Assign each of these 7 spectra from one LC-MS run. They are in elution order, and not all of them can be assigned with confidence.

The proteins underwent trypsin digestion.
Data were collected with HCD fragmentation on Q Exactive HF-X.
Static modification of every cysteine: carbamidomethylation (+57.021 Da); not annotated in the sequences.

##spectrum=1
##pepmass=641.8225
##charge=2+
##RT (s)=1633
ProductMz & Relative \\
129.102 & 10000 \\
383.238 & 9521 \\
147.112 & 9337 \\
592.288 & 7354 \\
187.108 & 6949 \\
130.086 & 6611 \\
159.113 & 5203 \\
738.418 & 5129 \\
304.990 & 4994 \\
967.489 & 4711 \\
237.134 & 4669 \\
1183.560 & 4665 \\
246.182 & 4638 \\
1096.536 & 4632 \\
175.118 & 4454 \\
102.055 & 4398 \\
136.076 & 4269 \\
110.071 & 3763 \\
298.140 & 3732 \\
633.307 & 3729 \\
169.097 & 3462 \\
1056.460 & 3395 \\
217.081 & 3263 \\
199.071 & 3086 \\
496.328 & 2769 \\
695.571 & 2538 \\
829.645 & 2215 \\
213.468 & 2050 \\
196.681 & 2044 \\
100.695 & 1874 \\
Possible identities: {"VSENDNQIHVK": "99%"}
Interpreted peaks: 147.112 = y1, 246.182 = y2, 383.238 = y3, 496.328 = y4, 738.418 = y6, 967.489 = y8, 1096.536 = y9, 1183.560 = y10, 592.288 = y10 2+, 187.108 = b2, 129.102 = y1-H2O, 130.086 = y1-NH3, 169.097 = b2-H2O, 298.140 = b3-H2O, 159.113 = a2, 633.307 = parent-NH3 2+, 199.071 = internal-SE-H2O, 217.081 = internal-SE, 237.134 = internal-HV, 102.055 = immonium E, 110.071 = immonium H

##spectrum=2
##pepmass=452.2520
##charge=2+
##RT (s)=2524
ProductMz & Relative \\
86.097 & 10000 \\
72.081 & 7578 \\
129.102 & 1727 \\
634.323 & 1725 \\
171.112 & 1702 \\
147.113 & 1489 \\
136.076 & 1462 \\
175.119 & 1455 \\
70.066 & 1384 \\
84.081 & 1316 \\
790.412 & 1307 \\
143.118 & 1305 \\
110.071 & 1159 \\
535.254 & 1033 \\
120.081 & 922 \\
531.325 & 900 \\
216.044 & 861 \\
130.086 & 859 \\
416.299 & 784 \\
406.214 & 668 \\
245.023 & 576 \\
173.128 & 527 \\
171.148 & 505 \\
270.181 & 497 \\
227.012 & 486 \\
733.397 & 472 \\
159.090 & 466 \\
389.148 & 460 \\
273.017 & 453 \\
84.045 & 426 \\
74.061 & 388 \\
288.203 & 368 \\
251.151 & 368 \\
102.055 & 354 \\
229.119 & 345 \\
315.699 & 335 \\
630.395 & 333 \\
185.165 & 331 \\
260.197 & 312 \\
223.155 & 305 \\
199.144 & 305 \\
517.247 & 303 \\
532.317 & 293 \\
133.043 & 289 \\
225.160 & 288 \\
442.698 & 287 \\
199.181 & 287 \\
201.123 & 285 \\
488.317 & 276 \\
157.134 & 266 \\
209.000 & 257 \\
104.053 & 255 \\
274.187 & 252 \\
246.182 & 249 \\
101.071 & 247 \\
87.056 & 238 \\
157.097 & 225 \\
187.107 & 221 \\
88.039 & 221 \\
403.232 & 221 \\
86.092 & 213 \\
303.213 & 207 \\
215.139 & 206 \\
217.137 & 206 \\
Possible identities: {"LGVVECVK": "99%"}
Interpreted peaks: 147.113 = y1, 246.182 = y2, 406.214 = y3, 535.254 = y4, 634.323 = y5, 733.397 = y6, 790.412 = y7, 171.112 = b2, 270.181 = b3, 129.102 = y1-H2O, 130.086 = y1-NH3, 517.247 = y4-H2O, 143.118 = a2, 157.097 = internal-GV, 171.148 = internal-VV-CO, 199.144 = internal-VV, 201.123 = internal-VE-CO, 229.119 = internal-VE, 389.148 = internal-VEC, 72.081 = immonium V, 84.045 = immonium E-H2O, 84.081 = immonium K-NH3, 86.097 = immonium L/I, 102.055 = immonium E, 133.043 = immonium C(cam)

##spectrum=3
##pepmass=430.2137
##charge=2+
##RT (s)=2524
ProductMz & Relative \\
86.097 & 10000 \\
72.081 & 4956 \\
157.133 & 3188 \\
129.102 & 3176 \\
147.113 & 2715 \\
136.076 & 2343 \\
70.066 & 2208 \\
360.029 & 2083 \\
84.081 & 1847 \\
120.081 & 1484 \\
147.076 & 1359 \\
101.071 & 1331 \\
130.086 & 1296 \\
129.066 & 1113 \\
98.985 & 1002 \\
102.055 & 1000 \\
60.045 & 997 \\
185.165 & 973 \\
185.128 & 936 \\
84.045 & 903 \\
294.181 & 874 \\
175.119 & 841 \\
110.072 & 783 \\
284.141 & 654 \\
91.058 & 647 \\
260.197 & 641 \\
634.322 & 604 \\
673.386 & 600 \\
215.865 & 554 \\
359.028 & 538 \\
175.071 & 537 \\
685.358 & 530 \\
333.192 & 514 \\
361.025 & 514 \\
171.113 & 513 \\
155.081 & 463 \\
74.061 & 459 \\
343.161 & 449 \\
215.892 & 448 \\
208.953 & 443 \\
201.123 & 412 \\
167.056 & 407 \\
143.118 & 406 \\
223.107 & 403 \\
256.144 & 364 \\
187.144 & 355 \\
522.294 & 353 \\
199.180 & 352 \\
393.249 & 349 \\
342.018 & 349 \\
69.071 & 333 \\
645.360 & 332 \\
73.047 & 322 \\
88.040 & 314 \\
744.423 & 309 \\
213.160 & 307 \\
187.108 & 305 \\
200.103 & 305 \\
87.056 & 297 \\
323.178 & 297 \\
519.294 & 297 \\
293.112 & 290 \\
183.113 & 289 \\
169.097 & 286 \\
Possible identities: {"SSYEVFK": "80%"}
Interpreted peaks: 147.113 = y1, 294.181 = y2, 393.249 = y3, 522.294 = y4, 685.358 = y5, 175.071 = b2, 129.102 = y1-H2O, 130.086 = y1-NH3, 60.045 = a1, 147.076 = a2, 72.081 = immonium V, 84.045 = immonium E-H2O, 84.081 = immonium K-NH3, 102.055 = immonium E, 120.081 = immonium F, 136.076 = immonium Y

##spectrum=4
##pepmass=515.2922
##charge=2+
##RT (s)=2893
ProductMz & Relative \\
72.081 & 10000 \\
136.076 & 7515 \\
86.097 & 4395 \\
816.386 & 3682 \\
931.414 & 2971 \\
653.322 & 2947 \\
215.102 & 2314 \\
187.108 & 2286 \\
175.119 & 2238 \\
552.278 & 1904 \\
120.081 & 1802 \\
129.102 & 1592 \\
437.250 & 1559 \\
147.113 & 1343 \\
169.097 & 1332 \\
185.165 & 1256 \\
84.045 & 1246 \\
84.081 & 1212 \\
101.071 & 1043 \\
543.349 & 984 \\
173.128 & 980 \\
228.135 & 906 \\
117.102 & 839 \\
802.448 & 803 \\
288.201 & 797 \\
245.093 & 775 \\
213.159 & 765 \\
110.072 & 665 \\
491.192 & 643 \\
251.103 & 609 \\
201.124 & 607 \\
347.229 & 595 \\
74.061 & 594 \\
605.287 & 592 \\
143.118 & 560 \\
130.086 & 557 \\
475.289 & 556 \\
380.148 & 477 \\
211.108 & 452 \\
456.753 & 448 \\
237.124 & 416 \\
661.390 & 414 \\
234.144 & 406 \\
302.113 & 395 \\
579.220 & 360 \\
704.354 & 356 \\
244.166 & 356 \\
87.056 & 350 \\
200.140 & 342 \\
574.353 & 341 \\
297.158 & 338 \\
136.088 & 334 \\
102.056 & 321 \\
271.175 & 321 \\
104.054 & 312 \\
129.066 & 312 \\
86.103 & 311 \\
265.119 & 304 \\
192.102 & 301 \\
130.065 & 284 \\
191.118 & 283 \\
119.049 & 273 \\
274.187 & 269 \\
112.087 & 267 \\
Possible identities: {"VQCVPVSLK": "30%"}
Interpreted peaks: 147.113 = y1, 347.229 = y3, 543.349 = y5, 802.448 = y7, 228.135 = b2, 129.102 = y1-H2O, 130.086 = y1-NH3, 456.753 = y8-H2O 2+, 211.108 = b2-NH3, 200.140 = a2, 72.081 = immonium V, 84.045 = immonium Q-NH3, 84.081 = immonium K-NH3, 86.097 = immonium L/I, 101.071 = immonium Q
Looks chimeric with: VDYTDYVR, charge 2, m/z 515.75; its peaks: 175.119 = y1, 215.102 = b2, 274.187 = y2, 437.250 = y3, 552.278 = y4, 653.322 = y5, 816.386 = y6, 931.414 = y7

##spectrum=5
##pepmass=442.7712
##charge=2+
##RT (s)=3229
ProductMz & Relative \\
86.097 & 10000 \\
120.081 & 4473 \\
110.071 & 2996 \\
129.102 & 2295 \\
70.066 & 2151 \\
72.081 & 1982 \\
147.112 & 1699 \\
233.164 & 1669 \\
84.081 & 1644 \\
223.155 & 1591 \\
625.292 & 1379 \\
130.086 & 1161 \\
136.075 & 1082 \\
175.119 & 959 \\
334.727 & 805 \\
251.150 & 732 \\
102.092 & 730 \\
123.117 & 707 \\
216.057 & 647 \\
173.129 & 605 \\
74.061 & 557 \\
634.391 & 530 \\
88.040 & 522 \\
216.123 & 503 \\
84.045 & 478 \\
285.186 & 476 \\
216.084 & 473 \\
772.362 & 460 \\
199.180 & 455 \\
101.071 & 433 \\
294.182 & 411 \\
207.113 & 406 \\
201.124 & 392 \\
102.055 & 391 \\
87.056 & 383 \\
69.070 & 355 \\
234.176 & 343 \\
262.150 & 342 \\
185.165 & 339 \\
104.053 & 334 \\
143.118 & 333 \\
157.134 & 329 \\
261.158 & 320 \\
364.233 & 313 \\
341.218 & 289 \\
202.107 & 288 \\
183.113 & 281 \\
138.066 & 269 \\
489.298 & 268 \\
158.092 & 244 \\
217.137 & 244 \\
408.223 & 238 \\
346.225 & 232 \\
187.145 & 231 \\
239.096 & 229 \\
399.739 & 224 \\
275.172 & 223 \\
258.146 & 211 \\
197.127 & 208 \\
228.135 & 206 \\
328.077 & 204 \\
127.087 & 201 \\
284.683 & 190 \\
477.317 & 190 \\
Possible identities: {"HILLNFK": "75%"}
Interpreted peaks: 147.112 = y1, 294.182 = y2, 408.223 = y3, 261.158 = y4 2+, 634.391 = y5, 251.150 = b2, 364.233 = b3, 477.317 = b4, 129.102 = y1-H2O, 130.086 = y1-NH3, 346.225 = b3-H2O, 223.155 = a2, 228.135 = internal-LN, 341.218 = internal-LLN, 84.081 = immonium K-NH3, 86.097 = immonium L/I, 87.056 = immonium N, 110.071 = immonium H, 120.081 = immonium F

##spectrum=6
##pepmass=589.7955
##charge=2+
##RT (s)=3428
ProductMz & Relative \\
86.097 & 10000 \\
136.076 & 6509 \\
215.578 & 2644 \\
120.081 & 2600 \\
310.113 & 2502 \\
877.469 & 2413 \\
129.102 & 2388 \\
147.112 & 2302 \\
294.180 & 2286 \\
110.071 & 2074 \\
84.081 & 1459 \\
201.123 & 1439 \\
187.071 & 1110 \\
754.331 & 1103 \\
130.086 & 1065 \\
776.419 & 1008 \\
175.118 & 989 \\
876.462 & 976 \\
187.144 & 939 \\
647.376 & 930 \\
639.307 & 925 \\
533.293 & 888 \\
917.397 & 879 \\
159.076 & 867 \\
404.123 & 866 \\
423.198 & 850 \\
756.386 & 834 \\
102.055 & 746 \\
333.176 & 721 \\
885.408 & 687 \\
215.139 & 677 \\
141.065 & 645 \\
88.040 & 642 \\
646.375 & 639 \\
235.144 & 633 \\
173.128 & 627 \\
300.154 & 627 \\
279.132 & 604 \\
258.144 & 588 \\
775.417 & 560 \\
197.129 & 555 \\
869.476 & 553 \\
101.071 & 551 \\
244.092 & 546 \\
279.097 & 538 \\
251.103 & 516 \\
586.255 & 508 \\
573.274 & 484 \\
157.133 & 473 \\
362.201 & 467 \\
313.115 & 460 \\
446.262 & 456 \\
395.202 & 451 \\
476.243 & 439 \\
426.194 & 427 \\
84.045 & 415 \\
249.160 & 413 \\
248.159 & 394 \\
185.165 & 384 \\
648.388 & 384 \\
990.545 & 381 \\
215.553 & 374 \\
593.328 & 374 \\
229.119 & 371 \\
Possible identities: {"DGHIYLADFK": "70%"}
Interpreted peaks: 147.112 = y1, 294.180 = y2, 593.328 = y5, 756.386 = y6, 869.476 = y7, 310.113 = b3, 423.198 = b4, 586.255 = b5, 885.408 = b8, 129.102 = y1-H2O, 130.086 = y1-NH3, 88.040 = a1, 395.202 = a4, 159.076 = internal-AD-CO, 187.071 = internal-AD, 300.154 = internal-LAD, 84.081 = immonium K-NH3, 86.097 = immonium L/I, 110.071 = immonium H, 120.081 = immonium F, 136.076 = immonium Y

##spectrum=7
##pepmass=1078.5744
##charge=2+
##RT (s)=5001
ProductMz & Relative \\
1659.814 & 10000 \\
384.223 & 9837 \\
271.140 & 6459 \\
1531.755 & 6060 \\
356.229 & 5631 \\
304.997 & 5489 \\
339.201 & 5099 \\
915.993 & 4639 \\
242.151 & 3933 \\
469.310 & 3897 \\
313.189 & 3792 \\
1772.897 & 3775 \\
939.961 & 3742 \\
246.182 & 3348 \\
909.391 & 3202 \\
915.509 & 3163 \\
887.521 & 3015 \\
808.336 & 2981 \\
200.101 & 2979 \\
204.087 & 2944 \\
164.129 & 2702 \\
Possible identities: {"LGAAALGADDTNAQVMLLNAVK": "90%"}
Interpreted peaks: 246.182 = y2, 887.521 = y8, 1531.755 = y14, 1659.814 = y16, 1772.897 = y17, 242.151 = b3, 313.189 = b4, 384.223 = b5, 356.229 = a5, 200.101 = internal-AQ, 271.140 = internal-GAAA